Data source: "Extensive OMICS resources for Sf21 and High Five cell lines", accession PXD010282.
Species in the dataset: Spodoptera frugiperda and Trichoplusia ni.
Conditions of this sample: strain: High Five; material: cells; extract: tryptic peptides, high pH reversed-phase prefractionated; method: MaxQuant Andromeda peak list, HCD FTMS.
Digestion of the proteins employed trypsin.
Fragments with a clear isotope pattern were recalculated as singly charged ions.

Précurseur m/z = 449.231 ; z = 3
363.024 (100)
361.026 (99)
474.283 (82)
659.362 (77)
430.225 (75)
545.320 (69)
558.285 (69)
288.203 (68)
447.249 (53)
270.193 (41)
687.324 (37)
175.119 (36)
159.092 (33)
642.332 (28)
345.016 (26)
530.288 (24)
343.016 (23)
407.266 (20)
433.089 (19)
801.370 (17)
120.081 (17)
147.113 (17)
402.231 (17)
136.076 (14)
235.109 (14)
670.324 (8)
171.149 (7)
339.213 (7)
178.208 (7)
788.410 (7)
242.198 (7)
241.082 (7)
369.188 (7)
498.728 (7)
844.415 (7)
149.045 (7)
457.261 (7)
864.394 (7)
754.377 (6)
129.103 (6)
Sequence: RLC(+57.02)QENAWLR (prob. 99%)
Chemical formula: C57H92N20O16S; Precursor neutral mass: 1344.671 Da
Peaks accounted for: immonium W 159.092, y1 175.119, a2 242.198, b2 270.193, y2 288.203, a3 402.231, b3 430.225, y3-NH3 457.261, y3 474.283, a4 530.288, y4 545.320, b4 558.285, y5-NH3 642.332, y5 659.362, b5 687.324, y6 788.410, b6 801.370